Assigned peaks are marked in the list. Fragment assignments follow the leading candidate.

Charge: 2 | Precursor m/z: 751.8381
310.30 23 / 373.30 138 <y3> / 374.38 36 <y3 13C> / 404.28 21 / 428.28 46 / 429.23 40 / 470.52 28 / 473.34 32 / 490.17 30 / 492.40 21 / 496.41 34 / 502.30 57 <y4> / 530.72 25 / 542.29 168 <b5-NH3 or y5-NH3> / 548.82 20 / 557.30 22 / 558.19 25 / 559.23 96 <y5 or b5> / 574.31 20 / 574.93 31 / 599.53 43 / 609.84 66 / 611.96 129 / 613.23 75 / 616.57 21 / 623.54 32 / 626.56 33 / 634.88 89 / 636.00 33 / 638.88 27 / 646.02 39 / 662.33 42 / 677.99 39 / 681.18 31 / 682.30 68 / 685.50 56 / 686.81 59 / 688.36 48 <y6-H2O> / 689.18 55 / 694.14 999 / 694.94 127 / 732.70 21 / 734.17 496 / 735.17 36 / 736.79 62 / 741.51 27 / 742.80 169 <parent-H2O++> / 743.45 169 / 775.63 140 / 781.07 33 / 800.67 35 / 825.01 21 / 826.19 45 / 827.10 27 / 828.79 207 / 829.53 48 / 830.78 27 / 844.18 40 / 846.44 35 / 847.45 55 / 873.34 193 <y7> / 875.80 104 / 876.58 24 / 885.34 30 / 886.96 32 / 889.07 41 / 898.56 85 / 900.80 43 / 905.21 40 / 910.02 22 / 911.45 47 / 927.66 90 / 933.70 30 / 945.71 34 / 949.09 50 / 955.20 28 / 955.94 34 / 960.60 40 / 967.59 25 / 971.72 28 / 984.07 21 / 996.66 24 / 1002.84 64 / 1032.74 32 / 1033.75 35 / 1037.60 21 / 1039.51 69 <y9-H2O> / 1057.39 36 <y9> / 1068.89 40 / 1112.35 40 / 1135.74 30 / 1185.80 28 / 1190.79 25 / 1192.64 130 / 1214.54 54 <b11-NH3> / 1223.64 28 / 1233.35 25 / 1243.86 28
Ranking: {"QLGM[Oxidation]LAS[Phospho]FGETPR": 0.90, "QLGM[Oxidation]LASFGET[Phospho]PR": 0.10}
Too few site-determining ions to place the modification firmly.
PTMs: oxidation on M4 and phosphorylation on S7
Formula: C61H100N17O23PS
Intensity explained: 16%
Bond coverage: 4 of 12

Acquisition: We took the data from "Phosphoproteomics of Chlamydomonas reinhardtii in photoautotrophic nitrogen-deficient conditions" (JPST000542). Enzyme used for proteolysis: trypsin. Instrument used: LTQ Orbitrap. Fragment tolerance: 0.5 m/z.